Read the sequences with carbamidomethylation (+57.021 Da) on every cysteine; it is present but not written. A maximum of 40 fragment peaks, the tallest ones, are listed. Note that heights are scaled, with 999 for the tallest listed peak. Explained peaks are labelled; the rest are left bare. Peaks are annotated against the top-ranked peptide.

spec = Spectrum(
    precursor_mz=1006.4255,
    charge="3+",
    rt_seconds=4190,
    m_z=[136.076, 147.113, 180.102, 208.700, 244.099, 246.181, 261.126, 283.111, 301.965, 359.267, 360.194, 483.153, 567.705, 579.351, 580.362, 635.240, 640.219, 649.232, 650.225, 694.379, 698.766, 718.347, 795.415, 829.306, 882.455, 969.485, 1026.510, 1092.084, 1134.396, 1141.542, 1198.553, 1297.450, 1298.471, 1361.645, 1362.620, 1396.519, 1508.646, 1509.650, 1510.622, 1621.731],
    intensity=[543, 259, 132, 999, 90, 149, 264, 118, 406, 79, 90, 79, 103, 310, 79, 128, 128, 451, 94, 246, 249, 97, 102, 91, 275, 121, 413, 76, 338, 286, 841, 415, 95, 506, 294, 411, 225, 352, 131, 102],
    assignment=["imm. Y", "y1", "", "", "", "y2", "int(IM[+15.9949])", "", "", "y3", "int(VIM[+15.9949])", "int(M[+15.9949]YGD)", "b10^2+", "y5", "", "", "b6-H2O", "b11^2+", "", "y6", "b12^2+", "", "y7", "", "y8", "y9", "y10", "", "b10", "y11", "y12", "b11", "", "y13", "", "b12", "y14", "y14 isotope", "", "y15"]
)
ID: SECHSGSTCQYVIM[+15.9949]YGDGSSTN[+0.9840]GYLVK (confidence 0.99)
Chemical formula: C125H189N33O48S3; Calculated monoisotopic mass: 3016.2525 Da; Matched intensity: 72%; Backbone bonds with an ion: 16 of 26; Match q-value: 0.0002; Neutral mass: 3016.255 Da

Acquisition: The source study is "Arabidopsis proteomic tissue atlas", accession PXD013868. In terms of species, the sample is from Arabidopsis thaliana. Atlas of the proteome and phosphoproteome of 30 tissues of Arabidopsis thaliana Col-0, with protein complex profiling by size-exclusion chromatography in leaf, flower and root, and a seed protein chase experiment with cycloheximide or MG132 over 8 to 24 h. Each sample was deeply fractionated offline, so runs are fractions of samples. Enzymatic digestion was performed using trypsin. Spectra were recorded on Q Exactive HF using HCD fragmentation.